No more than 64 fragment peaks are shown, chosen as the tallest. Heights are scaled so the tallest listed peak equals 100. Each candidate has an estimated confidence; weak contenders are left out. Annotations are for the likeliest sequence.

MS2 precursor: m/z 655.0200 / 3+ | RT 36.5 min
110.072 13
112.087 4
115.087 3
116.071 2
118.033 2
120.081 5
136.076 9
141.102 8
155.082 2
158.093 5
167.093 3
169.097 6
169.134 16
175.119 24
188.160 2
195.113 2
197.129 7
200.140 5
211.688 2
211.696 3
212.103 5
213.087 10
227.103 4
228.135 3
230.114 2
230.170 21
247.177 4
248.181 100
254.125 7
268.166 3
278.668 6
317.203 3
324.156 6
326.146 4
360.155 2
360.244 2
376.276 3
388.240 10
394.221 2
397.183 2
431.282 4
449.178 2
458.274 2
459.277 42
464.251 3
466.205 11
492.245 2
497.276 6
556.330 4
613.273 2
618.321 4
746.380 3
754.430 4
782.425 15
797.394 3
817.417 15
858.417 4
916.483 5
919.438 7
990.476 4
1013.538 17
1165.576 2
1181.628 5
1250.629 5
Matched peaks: y1 +R at 175.12 | y3++ +VD at 195.11 | y5 +TQ at 618.32 | y6 +Q at 746.38 | y7 +A at 817.42 | y8 +V at 916.48 | y9 +P at 1013.54 | y11 +PA at 1181.63 | b1 +(tmt)-S at 317.20 | b2 +A at 388.24 | b3 +A at 459.28 | b4 +P at 556.33 | b6 +PE at 782.43 | y1-NH3 at 158.09 | a2 at 360.24 | a3 at 431.28 | a6 at 754.43 | internal-APV at 268.17 | internal-PPE at 324.16 | internal-PPEPA at 492.25 | internal-PVAQT at 497.28 | R-NH3 immonium at 112.09 | tag ion at 230.17
Top hit: (tmt)-SAAPPEPAPVAQTQVDR [0.99]
Chemical formula: C82[13C]4H140N23[15N]O28
Mass error: +0.4 ppm
Protein's organism: Synechococcus elongatus

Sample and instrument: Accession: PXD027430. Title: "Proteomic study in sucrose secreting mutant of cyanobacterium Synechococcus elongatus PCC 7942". Sample from Synechococcus elongatus PCC 7942 = FACHB-805. Protein pellets digested with trypsin in ammonium bicarbonate/trifluoroethanol after TCEP/iodoacetamide; C18 StageTip cleanup; TMT labelling, pooled, SepPak cleanup; nanoLC C18 125 min gradient; Q Exactive HF-X, top-10 HCD. The sample: strain: PCC 7942. enzyme=trypsin.